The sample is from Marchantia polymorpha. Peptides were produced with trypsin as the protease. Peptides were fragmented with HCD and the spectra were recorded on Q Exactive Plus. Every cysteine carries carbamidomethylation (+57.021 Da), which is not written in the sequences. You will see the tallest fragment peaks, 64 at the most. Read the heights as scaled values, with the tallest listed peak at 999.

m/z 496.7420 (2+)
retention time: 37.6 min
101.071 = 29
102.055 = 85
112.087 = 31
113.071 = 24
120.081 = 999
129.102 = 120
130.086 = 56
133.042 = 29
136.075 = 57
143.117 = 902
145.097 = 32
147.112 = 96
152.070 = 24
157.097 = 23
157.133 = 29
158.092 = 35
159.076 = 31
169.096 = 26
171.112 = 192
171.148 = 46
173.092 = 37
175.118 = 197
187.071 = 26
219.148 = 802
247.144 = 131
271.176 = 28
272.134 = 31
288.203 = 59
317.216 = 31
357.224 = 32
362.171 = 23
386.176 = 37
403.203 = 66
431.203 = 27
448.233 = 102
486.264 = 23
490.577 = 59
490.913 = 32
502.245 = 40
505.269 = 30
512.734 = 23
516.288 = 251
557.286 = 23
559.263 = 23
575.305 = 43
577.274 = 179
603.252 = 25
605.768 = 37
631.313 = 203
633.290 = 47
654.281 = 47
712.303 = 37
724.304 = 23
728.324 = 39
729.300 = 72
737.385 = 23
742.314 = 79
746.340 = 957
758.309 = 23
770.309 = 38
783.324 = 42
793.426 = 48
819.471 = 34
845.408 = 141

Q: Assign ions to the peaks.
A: y(1) +R 175.118; y(3) +NN 403.203; y(4) +L 516.288; y(5) +D 631.313; y(6) +D 746.340; y(7) +V 845.408; b(2) +FV 247.144; b(3) +D 362.171; y(1)-NH3 158.092; y(2)-NH3 272.134; y(3)-NH3 386.176; y(6)-H2O 728.324; a(2) 219.148; imm(R-NH3) 112.087; imm(F) 120.081

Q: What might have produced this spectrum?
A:
  FVDDLNNR (99%)

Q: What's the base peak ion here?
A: m/z 120.081, ion imm(F), the immonium ion of phenylalanine.